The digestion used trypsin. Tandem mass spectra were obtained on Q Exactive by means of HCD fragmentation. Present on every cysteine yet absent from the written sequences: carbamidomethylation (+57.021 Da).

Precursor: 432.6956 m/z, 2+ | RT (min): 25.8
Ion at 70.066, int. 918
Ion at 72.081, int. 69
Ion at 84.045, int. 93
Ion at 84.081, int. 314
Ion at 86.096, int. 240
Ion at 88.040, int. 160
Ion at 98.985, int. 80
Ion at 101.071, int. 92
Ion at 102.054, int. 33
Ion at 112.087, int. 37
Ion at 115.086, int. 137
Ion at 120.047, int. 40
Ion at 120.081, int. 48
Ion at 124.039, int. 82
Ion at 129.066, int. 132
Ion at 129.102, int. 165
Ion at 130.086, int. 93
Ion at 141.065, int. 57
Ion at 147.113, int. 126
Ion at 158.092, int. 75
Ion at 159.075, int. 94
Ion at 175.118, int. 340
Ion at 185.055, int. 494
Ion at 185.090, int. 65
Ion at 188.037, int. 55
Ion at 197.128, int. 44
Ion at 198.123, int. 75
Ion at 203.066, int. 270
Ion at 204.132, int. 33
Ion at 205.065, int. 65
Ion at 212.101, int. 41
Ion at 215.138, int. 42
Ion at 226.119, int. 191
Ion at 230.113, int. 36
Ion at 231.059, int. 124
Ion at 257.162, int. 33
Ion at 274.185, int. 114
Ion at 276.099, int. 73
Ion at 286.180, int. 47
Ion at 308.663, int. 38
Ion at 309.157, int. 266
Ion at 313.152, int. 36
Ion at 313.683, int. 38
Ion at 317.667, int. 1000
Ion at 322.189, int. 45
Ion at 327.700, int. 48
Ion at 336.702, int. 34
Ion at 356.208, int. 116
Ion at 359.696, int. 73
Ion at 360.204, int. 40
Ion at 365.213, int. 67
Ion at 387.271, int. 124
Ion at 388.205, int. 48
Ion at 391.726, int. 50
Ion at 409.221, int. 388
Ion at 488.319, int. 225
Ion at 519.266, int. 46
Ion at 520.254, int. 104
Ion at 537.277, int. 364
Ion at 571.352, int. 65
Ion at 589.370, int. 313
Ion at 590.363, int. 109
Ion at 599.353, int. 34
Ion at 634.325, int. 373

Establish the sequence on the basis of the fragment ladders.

The precursor at m/z 432.6956, charge 2+, has a neutral mass of 863.377 Da.

In the y series, reading runs from the C-terminus and begins at water plus a proton (19.018):
y1 175.118: +156.100 = R
y2 322.189: +147.071 = F
y3 409.221: +87.032 = S
y4 537.277: +128.056 = Q
y5 634.325: +97.048 = P
Last y ion to whole peptide (MH+): 230.06 = possibly D + D

Result: <gap 230.06>PQSFR, incomplete where a mass is shown.

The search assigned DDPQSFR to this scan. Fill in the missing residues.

Gap 230.06 -> DD (230.054)
Its calculated mass is 863.377 Da, and the precursor gives 863.377.

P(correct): 98%
Peak assignments: {"immonium P": 70.066, "immonium Q-NH3": 84.045, "a1": 88.040, "immonium Q": 101.071, "immonium R-NH3": 112.087, "immonium F": 120.081, "y1-NH3": 158.092, "y1": 175.118, "int. PQ-CO": 198.123, "a2": 203.066, "int. PQ": 226.119, "b2": 231.059, "y5-H2O++": 308.663, "y5-NH3++": 309.157, "y5++": 317.667, "y2": 322.189, "y3": 409.221, "y4-H2O": 519.266, "y4-NH3": 520.254, "y4": 537.277, "y5": 634.325}